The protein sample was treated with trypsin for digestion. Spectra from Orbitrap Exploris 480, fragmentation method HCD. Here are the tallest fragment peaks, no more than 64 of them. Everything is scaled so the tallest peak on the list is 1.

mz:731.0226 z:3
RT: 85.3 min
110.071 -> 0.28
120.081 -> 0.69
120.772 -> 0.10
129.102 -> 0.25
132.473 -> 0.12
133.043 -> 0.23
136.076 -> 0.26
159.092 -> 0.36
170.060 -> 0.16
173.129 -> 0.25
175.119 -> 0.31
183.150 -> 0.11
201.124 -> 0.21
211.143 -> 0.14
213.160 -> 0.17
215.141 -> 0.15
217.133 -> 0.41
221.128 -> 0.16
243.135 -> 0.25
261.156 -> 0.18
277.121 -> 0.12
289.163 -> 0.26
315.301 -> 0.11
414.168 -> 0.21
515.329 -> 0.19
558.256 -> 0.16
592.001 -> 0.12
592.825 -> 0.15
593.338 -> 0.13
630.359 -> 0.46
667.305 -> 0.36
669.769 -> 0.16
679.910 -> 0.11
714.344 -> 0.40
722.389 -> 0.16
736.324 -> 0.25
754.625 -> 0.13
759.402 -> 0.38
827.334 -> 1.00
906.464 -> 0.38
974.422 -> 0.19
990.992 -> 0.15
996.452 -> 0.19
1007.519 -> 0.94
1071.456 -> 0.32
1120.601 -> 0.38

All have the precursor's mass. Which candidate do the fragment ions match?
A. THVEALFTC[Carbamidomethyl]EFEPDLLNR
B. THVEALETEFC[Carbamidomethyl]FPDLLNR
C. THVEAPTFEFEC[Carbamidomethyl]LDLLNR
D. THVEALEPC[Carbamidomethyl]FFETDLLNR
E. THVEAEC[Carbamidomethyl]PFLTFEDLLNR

E, which is THVEAEC[Carbamidomethyl]PFLTFEDLLNR. Ion types: b and y; matched: 4 for A, 4 for B, 4 for C, 5 for D and 12 for E.

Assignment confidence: 0.99
Fragment ions: 175.119 is y1 | 289.163 is y2 | 515.329 is y4 | 630.359 is y5 | 759.402 is y6 | 906.464 is y7 | 1007.519 is y8 | 1120.601 is y9 | 667.305 is b6 | 827.334 is b7 | 414.168 is b7(2+) | 1071.456 is b9 | 215.141 is int(LT) | 277.121 is int(FE) | 110.071 is imm(H) | 120.081 is imm(F) | 133.043 is imm(C(cam))